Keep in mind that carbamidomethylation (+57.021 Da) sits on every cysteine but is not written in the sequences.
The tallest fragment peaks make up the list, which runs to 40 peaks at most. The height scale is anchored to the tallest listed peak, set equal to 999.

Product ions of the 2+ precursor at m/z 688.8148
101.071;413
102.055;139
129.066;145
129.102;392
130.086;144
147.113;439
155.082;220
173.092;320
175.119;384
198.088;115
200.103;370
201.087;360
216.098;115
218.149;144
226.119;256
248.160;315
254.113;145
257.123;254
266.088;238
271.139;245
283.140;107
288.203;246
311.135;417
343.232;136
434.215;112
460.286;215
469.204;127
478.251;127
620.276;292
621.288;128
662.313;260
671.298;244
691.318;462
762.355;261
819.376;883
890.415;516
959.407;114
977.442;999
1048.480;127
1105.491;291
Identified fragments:
y1: 175.119
y4: 434.215
y6: 620.276
y7: 691.318
y8: 762.355
y9: 819.376
y10: 890.415
y11: 977.442
y12: 1048.480
y13: 1105.491
b2: 201.087
b3-H2O: 254.113
b4-H2O: 311.135
b6-H2O: 469.204
a1: 102.055
a2: 173.092
int AG-CO: 101.071
int AG: 129.066
int GAS-H2O: 198.088
int AAG: 200.103
int GAS: 216.098
int GAAG: 257.123
int AAGA: 271.139
Likeliest peptide: EAAGASAGAAGEGAMR 99%
Mods: none; Chemical formula: C53H89N19O22S; Precursor mass error: +0.0 ppm; Explained intensity: 67%; Backbone bonds with an ion: 11 of 15; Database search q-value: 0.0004; Taxon: Chlorella vulgaris

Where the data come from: Species: Chlorella vulgaris. Pellets bead-homogenised in TRIS/NaCl/TCEP buffer with CHAPS rinse; acetone precipitation, TCEP reduction, iodoacetamide alkylation, trypsin digestion, C18 stage-tip desalting; nano-LC reversed-phase C18 245 min gradient on Q Exactive, DDA Top10 HCD, label-free. Sample details: material: whole cells; treatment: spark discharge; extract: pellet; time: directly processed. The proteins were cleaved with trypsin. Instrument used: Q Exactive. Fragmentation used: HCD.